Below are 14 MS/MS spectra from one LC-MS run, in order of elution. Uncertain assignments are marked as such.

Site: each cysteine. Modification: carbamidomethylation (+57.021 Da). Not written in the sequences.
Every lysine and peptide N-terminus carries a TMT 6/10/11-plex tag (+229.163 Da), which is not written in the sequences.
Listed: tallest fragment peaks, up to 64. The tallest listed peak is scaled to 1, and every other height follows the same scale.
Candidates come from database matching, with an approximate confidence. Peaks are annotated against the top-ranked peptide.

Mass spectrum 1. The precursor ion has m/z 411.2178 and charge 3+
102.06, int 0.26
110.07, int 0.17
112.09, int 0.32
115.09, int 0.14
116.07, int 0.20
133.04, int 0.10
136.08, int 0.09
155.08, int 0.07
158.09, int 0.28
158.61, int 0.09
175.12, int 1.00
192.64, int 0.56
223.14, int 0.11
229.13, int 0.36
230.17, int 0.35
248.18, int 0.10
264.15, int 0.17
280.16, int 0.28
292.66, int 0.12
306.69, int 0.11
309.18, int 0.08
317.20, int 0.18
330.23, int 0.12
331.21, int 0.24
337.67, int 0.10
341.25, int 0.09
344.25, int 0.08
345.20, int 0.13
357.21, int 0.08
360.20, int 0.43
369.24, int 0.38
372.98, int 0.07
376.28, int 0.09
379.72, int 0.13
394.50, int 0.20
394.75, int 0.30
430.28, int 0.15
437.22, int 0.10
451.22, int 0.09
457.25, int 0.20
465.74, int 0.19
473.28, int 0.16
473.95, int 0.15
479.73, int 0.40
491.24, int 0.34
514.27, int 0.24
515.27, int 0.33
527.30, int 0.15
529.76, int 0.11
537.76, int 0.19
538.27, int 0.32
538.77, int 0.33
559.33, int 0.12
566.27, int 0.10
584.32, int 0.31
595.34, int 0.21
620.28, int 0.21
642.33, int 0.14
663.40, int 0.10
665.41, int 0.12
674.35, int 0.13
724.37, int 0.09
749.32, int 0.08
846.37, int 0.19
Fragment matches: y_1 (175.12), y_4 (360.20), y_5 (457.25), y_5^2 (229.13), y_6 (514.27), y_8 (642.33), y_1-NH3 (158.09), Imm-R-NH3 (112.09), tag ion (230.17)
Top candidate: M[Oxidation]VNGAGPGGAR
Assignment confidence: 45%
Could also be: none found

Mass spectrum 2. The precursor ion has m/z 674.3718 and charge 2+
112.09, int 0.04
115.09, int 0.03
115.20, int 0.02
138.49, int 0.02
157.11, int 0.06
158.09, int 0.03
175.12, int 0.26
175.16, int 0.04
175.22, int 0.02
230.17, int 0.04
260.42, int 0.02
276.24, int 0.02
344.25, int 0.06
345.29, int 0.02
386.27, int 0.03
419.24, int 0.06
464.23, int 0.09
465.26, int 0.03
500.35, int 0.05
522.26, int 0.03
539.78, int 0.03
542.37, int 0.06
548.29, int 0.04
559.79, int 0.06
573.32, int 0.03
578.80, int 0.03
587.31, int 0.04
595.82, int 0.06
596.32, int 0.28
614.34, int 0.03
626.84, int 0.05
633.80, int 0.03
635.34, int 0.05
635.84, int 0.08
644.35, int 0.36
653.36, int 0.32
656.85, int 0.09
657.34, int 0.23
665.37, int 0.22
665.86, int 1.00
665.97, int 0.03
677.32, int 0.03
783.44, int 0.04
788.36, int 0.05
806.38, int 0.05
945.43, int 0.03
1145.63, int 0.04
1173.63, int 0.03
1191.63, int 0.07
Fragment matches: y_1 (175.12), y_3 (419.24), y_4 (548.29), y_5 (677.32), y_6 (806.38), b_1 (386.27), b_2 (542.37), b_5^2 (465.26), b_7 (1173.63), b_7^2 (587.31), y_1-H2O (157.11), y_1-NH3 (158.09), y_6-H2O (788.36), y_7-NH3 (945.43), b_4-NH3 (783.44), b_6-NH3^2 (522.26), b_7-NH3^2 (578.80), a_7 (1145.63), precursor-H2O^2 (665.37), precursor-NH3^2 (665.86), Imm-R-NH3 (112.09), tag ion (230.17)
Top candidate: RREEEMLR
Assignment confidence: 98%
Could also be: none found
Formula: C52[13C]4H99N18[15N]O17S; Precursor error: -0.1 ppm; Matched intensity: 51%; Protein's organism: Gallus gallus

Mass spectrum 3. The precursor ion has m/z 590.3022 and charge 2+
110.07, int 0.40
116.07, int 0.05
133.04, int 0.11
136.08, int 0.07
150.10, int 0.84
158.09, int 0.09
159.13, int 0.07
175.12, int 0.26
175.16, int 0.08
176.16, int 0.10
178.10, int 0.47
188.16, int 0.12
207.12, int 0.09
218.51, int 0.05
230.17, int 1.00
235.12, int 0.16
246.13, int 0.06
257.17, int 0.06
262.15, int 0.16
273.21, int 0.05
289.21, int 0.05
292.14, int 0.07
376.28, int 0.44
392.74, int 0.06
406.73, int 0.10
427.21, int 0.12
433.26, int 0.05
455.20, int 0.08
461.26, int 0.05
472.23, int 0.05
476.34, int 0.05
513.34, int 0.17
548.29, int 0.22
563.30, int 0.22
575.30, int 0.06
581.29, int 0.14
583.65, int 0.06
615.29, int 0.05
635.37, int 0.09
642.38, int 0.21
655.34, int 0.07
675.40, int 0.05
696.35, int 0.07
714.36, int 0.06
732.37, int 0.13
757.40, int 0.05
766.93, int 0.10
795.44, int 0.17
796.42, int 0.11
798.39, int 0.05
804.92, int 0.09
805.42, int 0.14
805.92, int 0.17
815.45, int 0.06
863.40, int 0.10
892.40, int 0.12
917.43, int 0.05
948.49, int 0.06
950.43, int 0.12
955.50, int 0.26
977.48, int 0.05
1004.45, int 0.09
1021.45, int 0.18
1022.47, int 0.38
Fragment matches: y_1 (175.12), y_8 (863.40), b_3 (461.26), b_4 (548.29), b_6 (732.37), b_7 (892.40), y_1-NH3 (158.09), y_5-NH3 (615.29), b_6-H2O (714.36), a_1 (289.21), a_3 (433.26), precursor-H2O^2 (581.29), Imm-C(cam) (133.04), tag ion (230.17)
Top candidate: SGSSPSCLR
Assignment confidence: 85%
Could also be: none found
Formula: C44[13C]4H83N14[15N]O17S; Precursor error: -1.5 ppm; Matched intensity: 26%; Protein's organism: Gallus gallus

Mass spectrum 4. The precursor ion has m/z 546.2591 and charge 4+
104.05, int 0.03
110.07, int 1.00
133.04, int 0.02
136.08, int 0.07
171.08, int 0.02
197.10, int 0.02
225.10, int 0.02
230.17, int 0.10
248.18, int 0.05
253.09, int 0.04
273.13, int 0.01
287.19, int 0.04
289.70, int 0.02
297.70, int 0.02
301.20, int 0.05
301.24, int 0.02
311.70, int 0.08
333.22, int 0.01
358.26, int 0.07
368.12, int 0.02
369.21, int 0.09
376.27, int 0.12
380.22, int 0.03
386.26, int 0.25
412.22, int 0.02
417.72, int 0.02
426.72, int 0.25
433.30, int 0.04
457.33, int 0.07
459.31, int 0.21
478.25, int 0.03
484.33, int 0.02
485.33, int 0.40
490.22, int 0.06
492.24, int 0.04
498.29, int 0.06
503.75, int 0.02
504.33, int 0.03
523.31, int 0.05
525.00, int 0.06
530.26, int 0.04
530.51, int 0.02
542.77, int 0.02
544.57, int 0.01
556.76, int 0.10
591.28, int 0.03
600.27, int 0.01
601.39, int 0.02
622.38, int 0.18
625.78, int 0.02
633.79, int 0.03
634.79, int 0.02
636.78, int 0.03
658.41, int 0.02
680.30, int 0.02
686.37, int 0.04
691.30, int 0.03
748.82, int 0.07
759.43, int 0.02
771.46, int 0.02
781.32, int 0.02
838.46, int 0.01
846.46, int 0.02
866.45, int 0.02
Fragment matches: y_1 (376.27), y_2 (523.31), y_3 (686.37), y_4^2 (412.22), y_7^2 (600.27), b_1 (287.19), b_2 (386.26), b_3 (485.33), b_4^2 (311.70), b_5^2 (369.21), b_6^2 (426.72), b_7^2 (492.24), b_8^2 (556.76), b_9^2 (636.78), b_10^2 (680.30), b_11^2 (748.82), y_2-CH4SO (459.31), y_3-CH4SO (622.38), y_4-CH4SO (759.43), y_4-CH4SO^2 (380.22), y_5-CH4SO (846.46), b_6-H2O^2 (417.72), a_2 (358.26), a_3 (457.33), precursor-CH4SO^4 (530.26), SH-CO internal (197.10), SH internal (225.10), HD internal (253.09), HDD internal (368.12), Imm-M (104.05), Imm-H (110.07), Imm-C(cam) (133.04), Imm-Y (136.08), tag ion (230.17), precursor-CH4SO^4 M+1 (530.51)
Top candidate: GVVHDDMECSHYM[Oxidation]K
Assignment confidence: 99%
Could also be: none found
Formula: C86[13C]8H146N22[15N]2O29S3; Precursor error: +0.6 ppm; Matched intensity: 82%; Protein's organism: Gallus gallus

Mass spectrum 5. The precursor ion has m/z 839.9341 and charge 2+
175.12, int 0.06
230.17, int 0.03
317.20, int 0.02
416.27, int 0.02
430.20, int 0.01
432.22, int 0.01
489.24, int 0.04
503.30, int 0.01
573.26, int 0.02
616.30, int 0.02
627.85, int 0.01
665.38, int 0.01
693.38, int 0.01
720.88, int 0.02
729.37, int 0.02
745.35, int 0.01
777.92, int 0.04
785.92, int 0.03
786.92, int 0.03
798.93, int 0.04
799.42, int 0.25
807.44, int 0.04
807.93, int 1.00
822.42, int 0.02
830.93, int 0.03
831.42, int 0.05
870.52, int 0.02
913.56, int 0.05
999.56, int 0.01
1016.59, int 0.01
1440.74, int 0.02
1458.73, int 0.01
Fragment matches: y_1 (175.12), y_4 (432.22), b_5 (870.52), b_6 (999.56), y_6-CH4SO (616.30), y_7-CH4SO (745.35), precursor-CH4SO^2 (807.93), precursor-H2O^2 (830.93), precursor-NH3^2 (831.42), tag ion (230.17)
Top candidate: IRELEETM[Oxidation]AGER
Assignment confidence: 90%
Could also be: none found
Formula: C66[13C]4H120N19[15N]O25S; Precursor error: -1.3 ppm; Matched intensity: 63%; Protein's organism: Gallus gallus

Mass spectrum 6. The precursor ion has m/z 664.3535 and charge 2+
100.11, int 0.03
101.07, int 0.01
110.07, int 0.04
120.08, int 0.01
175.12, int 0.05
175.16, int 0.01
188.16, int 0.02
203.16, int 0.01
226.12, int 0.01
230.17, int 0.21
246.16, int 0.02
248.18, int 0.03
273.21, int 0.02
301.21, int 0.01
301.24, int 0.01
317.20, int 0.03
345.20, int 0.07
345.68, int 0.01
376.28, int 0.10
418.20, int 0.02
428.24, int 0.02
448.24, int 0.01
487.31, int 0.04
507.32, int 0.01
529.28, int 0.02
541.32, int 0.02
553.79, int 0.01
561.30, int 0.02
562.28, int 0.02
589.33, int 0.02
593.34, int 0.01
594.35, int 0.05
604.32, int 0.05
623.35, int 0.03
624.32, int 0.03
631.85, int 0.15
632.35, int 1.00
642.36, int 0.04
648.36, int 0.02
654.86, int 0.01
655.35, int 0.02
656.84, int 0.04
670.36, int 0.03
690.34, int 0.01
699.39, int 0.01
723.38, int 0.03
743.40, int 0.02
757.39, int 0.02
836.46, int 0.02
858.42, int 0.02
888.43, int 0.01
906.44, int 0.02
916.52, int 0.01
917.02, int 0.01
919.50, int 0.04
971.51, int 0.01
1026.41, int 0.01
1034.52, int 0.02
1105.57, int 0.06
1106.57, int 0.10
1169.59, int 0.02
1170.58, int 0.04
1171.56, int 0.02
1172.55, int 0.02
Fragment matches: y_1 (376.28), y_2 (507.32), y_3 (594.35), y_4 (723.38), y_5 (836.46), b_1 (345.20), b_2-CH4SO (428.24), b_3-CH4SO (541.32), b_4-CH4SO (670.36), b_5-CH4SO (757.39), b_6-CH4SO (888.43), a_1 (317.20), precursor-CH4SO^2 (632.35), precursor-H2O^2 (655.35), tag ion (230.17)
Top candidate: DM[Oxidation]IESMK
Assignment confidence: 90%
Could also be: none found
Formula: C50[13C]8H100N10[15N]2O18S2; Precursor error: -0.3 ppm; Matched intensity: 56%; Protein's organism: Gallus gallus

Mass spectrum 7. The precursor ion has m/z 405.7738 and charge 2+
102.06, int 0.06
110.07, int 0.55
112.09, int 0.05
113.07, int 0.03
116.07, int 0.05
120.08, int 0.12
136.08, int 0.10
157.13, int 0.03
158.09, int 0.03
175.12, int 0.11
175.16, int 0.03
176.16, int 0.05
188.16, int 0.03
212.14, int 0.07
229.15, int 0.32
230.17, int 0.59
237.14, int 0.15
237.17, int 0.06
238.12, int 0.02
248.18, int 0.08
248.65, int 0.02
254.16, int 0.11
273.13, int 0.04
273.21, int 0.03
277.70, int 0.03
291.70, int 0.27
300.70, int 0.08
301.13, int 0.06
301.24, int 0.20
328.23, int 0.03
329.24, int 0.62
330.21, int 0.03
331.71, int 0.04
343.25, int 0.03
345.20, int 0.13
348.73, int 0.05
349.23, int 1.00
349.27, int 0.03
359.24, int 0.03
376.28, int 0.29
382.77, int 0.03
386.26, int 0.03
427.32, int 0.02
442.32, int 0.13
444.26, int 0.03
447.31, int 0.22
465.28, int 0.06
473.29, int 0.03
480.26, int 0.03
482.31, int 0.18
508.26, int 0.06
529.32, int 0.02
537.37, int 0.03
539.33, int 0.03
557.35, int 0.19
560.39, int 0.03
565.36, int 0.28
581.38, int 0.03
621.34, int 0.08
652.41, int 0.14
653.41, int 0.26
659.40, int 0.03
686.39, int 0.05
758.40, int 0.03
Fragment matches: -
Top candidate: unassigned

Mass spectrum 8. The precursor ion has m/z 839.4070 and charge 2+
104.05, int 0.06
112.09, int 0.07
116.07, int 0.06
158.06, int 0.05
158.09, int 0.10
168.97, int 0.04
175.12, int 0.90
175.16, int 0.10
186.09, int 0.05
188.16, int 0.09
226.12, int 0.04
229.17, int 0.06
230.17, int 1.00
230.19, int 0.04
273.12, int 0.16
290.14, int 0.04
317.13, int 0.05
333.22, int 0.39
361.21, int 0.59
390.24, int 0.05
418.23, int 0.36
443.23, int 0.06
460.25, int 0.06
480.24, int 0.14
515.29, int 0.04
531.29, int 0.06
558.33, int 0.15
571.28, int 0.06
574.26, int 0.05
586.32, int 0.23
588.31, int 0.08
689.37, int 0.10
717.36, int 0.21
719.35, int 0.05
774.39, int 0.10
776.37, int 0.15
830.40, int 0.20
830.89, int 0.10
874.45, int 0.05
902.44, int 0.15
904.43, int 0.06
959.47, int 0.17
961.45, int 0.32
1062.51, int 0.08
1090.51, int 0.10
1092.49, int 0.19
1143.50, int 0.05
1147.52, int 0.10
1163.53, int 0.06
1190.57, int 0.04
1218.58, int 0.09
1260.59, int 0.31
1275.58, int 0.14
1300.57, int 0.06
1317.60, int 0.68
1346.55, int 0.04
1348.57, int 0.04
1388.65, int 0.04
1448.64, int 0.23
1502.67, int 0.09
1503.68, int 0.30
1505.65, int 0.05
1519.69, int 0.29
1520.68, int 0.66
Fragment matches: y_1 (175.12), y_2 (290.14), y_4 (460.25), y_5 (531.29), y_6 (588.31), y_7 (719.35), y_8 (776.37), y_9 (904.43), y_10 (961.45), y_11 (1092.49), y_12 (1163.53), y_13 (1260.59), y_14 (1317.60), b_1 (361.21), b_2 (418.23), b_3 (515.29), b_4 (586.32), b_5 (717.36), b_6 (774.39), b_7 (902.44), b_8 (959.47), b_9 (1090.51), b_10 (1147.52), b_11 (1218.58), b_12 (1275.58), b_13 (1388.65), b_14 (1503.68), y_1-NH3 (158.09), y_2-NH3 (273.12), y_4-NH3 (443.23), y_6-NH3 (571.28), y_14-NH3 (1300.57), a_1 (333.22), a_2 (390.24), a_4 (558.33), a_5 (689.37), a_7 (874.45), a_9 (1062.51), a_11 (1190.57), precursor-H2O^2 (830.40), precursor-NH3^2 (830.89), GQ internal (186.09), GPA internal (226.12), MGQ internal (317.13), Imm-M (104.05), Imm-R-NH3 (112.09), tag ion (230.17)
Top candidate: MGPAMGQGMGAGIDR
Assignment confidence: 99%
Could also be: none found
Formula: C65[13C]4H117N20[15N]O21S3; Precursor error: -0.3 ppm; Matched intensity: 80%; Protein's organism: Gallus gallus

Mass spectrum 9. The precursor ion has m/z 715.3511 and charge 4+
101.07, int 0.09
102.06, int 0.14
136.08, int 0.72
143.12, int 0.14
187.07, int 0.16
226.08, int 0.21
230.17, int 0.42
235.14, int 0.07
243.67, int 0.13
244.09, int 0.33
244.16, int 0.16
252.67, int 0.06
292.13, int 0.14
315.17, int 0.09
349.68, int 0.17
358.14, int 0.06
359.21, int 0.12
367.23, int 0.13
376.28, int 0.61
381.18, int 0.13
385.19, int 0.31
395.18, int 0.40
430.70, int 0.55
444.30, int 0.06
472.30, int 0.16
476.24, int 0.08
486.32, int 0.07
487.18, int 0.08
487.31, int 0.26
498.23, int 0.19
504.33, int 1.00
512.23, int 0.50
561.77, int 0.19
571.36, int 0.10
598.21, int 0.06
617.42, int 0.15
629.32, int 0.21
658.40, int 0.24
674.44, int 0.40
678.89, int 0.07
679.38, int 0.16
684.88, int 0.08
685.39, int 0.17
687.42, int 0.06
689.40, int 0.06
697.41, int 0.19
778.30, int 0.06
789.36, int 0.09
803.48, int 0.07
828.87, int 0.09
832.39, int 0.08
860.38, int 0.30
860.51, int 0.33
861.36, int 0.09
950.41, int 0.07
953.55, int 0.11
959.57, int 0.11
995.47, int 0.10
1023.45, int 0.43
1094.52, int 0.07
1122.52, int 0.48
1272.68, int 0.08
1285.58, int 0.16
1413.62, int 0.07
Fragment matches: y_1 (376.28), y_2 (504.33), y_2^2 (252.67), y_3 (617.42), y_4 (674.44), y_5 (803.48), y_6 (860.51), y_7 (959.57), b_1 (367.23), b_3 (629.32), b_3^2 (315.17), b_4 (789.36), b_4^2 (395.18), b_5 (860.38), b_5^2 (430.70), b_6 (1023.45), b_6^2 (512.23), b_7 (1122.52), b_7^2 (561.77), b_8 (1285.58), b_11^2 (828.87), b_13^2 (950.41), y_2-H2O (486.32), y_2-NH3 (487.31), y_2-NH3^2 (244.16), a_5 (832.39), GE internal (187.07), NE-H2O internal (226.08), NE internal (244.09), YQ internal (292.13), NEN internal (358.14), NENE internal (487.18), Imm-Q (101.07), Imm-E (102.06), Imm-Y (136.08), tag ion (230.17)
Top candidate: HFDCAYVYQNENEVGEGIQK
Assignment confidence: 99%
Could also be: none found
Formula: C120[13C]8H190N30[15N]2O40S; Precursor error: +0.2 ppm; Matched intensity: 74%; Protein's organism: Gallus gallus

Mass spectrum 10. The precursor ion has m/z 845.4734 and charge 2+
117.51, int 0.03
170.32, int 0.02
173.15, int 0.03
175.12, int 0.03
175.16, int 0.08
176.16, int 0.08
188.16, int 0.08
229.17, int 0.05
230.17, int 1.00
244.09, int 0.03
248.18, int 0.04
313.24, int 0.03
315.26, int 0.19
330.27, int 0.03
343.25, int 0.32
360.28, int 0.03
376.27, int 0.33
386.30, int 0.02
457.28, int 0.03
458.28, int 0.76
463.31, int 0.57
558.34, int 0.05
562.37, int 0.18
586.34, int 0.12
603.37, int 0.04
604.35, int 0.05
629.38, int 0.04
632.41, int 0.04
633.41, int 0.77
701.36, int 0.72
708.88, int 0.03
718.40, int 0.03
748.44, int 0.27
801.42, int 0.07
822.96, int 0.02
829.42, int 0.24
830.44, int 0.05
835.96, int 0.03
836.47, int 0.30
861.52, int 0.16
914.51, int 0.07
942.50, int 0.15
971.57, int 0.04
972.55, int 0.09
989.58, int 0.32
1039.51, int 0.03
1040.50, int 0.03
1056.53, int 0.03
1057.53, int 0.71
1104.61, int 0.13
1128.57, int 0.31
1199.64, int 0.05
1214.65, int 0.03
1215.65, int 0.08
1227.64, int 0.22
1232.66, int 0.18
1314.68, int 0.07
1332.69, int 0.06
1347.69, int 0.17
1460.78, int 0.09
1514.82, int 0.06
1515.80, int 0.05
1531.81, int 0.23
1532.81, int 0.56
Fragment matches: y_1 (376.27), y_2 (463.31), y_3 (562.37), y_9 (1347.69), b_1 (343.25), b_7 (1128.57), b_8 (1227.64), a_1 (315.26), a_8 (1199.64), precursor-H2O^2 (836.47), tag ion (230.17)
Top candidate: LPNWQMEVSK
Assignment confidence: 45%
Could also be: none found

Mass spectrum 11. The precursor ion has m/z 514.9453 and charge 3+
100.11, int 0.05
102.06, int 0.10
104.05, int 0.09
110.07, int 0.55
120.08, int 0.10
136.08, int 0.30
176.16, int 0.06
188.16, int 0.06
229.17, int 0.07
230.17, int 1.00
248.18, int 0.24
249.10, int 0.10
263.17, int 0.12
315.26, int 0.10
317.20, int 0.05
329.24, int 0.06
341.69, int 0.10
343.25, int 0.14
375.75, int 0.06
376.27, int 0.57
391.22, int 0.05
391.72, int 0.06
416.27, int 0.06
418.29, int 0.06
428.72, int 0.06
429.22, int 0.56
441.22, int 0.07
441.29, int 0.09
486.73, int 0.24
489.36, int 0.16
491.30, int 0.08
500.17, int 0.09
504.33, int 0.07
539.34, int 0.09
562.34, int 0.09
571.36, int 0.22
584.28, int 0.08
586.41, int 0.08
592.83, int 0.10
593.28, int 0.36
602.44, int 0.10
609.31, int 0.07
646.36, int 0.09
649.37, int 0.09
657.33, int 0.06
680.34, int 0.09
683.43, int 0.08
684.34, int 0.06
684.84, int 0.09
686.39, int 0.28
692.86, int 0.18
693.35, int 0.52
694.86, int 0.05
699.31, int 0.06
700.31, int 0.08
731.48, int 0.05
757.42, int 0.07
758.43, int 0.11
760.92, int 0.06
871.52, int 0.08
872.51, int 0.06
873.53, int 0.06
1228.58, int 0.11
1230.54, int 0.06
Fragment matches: -
Top candidate: none found

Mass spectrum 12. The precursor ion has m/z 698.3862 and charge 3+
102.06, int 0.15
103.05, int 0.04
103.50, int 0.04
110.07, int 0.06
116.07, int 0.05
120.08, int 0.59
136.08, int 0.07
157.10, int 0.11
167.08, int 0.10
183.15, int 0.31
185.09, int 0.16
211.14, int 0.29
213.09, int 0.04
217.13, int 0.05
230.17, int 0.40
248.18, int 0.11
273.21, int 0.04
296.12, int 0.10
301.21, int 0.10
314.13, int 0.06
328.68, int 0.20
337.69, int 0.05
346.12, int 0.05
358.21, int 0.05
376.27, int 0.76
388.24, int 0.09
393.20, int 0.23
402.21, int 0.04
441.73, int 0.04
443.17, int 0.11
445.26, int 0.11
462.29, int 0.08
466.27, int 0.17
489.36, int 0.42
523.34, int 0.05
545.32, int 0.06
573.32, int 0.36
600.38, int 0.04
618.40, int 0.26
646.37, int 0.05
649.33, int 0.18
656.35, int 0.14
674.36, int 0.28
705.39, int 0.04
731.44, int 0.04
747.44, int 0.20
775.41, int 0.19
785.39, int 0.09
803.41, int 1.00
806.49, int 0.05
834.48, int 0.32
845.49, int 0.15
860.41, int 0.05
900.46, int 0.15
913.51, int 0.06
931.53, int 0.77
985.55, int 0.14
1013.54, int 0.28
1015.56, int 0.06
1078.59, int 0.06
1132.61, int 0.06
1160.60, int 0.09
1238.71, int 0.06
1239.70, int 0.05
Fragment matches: -
Top candidate: unknown

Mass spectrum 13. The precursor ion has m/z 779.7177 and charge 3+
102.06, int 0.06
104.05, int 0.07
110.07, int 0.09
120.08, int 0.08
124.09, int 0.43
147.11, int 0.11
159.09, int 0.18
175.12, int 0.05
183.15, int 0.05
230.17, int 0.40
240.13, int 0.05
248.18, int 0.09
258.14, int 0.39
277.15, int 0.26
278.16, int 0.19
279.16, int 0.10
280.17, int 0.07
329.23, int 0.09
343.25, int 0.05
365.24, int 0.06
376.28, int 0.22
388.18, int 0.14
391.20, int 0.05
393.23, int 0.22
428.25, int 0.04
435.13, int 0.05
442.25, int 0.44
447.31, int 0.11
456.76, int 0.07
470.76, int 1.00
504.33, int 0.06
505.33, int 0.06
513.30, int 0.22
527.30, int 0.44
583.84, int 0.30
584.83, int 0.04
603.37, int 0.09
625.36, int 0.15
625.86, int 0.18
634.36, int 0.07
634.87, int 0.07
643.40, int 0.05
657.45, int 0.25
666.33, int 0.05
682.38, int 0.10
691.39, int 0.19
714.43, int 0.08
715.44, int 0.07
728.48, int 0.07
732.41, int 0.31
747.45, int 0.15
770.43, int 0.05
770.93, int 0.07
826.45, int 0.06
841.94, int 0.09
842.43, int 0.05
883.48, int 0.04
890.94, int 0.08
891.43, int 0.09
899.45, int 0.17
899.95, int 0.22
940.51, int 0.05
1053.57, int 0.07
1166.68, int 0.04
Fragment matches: -
Top candidate: unidentified

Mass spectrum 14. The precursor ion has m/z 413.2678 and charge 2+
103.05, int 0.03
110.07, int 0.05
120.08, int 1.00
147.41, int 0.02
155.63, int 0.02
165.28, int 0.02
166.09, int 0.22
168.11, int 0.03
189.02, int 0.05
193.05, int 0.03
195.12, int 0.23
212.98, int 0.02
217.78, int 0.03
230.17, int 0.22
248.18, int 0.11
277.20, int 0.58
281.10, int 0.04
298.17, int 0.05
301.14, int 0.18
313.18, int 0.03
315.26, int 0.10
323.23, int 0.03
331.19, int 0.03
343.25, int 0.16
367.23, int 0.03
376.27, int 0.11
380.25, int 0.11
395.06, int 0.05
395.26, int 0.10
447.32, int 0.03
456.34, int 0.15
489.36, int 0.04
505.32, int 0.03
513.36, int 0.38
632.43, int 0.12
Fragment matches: -
Top candidate: unassigned

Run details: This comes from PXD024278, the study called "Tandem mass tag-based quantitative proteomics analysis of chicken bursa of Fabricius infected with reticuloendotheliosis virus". The sample derives from Gallus gallus. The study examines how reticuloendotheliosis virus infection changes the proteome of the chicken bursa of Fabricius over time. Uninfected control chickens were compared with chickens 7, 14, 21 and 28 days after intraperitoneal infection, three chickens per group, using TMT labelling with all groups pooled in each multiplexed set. The sample: strain: specific-pathogen-free chicken; material: bursa of Fabricius; fraction: 5. Digestion enzyme: trypsin. These are HCD spectra acquired on Q Exactive Plus.